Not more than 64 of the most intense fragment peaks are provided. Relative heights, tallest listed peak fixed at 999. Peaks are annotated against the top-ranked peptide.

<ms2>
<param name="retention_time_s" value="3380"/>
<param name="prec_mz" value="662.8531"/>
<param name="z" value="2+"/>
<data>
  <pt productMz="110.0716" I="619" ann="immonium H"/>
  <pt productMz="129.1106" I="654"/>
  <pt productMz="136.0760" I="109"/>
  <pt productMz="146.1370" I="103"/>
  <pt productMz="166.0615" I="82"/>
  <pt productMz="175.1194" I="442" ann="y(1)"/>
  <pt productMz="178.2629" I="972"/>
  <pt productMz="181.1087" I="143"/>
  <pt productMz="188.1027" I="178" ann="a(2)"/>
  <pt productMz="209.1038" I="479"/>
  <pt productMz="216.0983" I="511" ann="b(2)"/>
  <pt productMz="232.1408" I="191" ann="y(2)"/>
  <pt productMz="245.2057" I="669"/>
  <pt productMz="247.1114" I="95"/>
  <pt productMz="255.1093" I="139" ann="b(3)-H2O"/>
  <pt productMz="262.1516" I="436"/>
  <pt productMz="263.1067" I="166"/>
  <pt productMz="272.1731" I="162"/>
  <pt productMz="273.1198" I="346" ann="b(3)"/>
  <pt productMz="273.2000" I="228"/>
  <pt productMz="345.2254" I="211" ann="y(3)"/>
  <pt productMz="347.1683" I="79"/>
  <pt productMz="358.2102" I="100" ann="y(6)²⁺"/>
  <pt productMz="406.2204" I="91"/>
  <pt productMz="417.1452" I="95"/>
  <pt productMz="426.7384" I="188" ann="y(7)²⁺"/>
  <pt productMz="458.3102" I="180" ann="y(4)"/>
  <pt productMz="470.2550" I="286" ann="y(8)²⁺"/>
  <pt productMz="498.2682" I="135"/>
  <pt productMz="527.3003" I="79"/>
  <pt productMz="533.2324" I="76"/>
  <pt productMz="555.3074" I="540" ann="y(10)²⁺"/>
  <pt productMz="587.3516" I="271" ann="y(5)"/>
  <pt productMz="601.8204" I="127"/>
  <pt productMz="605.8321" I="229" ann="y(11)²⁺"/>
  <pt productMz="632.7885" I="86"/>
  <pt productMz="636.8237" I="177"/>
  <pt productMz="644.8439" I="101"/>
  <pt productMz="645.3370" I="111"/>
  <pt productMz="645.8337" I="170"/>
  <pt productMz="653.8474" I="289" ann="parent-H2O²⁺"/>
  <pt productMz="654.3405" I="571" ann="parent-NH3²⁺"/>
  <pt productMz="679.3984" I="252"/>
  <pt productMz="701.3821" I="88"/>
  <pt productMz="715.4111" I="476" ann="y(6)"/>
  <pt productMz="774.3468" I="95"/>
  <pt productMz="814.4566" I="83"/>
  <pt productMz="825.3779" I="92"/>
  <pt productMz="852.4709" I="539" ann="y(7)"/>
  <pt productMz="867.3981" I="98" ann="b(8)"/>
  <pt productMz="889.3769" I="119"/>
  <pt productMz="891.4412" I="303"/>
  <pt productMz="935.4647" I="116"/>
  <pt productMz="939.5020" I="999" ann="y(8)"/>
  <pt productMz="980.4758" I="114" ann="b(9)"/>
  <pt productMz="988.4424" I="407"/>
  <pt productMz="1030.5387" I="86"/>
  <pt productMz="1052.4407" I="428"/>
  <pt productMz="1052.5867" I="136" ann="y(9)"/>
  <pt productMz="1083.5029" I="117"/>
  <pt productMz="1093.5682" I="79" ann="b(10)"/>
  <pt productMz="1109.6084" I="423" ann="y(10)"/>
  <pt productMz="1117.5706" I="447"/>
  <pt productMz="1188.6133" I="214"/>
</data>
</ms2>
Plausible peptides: {"NTGLSHQEILGR": "99%"}
Elemental formula: C55H93N19O19
Theoretical neutral mass: 1323.6895 Da
Mass error: +1.6 ppm
Intensity explained: 49%
Protein: Hypothetical conserved protein (RHE_CH01088, Q2KB90)
Residues: 125-136
Neutral mass: 1323.692 Da

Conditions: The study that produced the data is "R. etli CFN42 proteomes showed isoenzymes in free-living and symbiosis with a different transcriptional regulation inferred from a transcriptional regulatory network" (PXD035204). Sample organism: Rhizobium etli CFN 42. Sample details: strain: CFN42; material: free-living cells; setting: free-living culture; time: 6 h growth; medium: minimal medium with ammonium chloride and succinate. Proteolysis was carried out with trypsin. These are HCD spectra acquired on LTQ.